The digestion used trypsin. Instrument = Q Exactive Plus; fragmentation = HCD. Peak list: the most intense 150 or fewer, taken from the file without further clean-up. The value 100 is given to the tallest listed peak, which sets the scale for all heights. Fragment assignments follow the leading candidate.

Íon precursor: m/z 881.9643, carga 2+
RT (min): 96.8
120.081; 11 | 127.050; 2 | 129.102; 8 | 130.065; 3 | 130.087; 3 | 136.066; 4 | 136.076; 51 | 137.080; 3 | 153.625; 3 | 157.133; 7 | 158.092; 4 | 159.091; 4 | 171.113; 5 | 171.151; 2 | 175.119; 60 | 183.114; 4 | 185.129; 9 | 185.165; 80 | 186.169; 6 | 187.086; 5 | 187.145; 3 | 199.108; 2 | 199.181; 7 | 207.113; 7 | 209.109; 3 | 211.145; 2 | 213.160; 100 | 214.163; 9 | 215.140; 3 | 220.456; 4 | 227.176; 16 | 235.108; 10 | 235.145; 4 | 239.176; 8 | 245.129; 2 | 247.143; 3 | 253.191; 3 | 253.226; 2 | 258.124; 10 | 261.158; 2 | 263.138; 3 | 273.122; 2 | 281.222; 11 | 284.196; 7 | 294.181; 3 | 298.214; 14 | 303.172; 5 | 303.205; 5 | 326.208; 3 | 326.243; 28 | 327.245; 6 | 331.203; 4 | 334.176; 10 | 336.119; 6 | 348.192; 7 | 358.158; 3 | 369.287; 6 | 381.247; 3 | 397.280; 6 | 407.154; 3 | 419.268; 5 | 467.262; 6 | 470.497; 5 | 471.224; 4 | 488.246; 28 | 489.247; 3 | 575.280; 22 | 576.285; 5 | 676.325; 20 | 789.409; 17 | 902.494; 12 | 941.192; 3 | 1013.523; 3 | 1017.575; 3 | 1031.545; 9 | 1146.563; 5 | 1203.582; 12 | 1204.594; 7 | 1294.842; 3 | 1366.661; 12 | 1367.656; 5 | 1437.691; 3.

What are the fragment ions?
y1 +R (175.12), y4 +PTD (488.25), y5 +S (575.28), y6 +T (676.33), y7 +L (789.41), y8 +L (902.49), y9 +E (1031.55), y10 +D (1146.56), y11 +G (1203.58), y12 +Y (1366.66), y13 +A (1437.69), b2 +VL (213.16), b3 +L (326.24), b4 +A (397.28), y1-NH3 (158.09), y2-NH3 (273.12), y4-NH3 (471.22), y9-H2O (1013.52), a2 (185.17), a4 (369.29), int LA-CO (157.13), int PT-CO (171.11), int LA (185.13), int LT-CO (187.15), int PT (199.11), int LL-CO (199.18), int AY-CO (207.11), int LT (215.14), int LL (227.18), int AY (235.11), int LLA (298.21), int YGD (336.12), int LAY (348.19), int DEL (358.16), int AYGD (407.15), imm(Y) (136.08), imm(Y) isotope (137.08), a2 isotope (186.17), b2 isotope (214.16), b3 isotope (327.25), y4 isotope (489.25), y5 isotope (576.29), y11 isotope (1204.59), y12 isotope (1367.66)

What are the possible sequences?
VLLAYGDELLTSPTDR (confidence 99%)

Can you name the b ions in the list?
b2, b3 and b4.

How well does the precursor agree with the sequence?
Calculation gives m/z 881.9647, hence an error of -0.5 ppm.

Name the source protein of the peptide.
Ammonia monooxygenase subunit B (SAMN05216334_10989, A0A1H5UXP0, Nitrosomonas ureae), residues 223 to 238 (not unique: other genes encoding it, 2).

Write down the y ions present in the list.
y1, y4, y5, y6, y7, y8, y9, y10, y11, y12 and y13.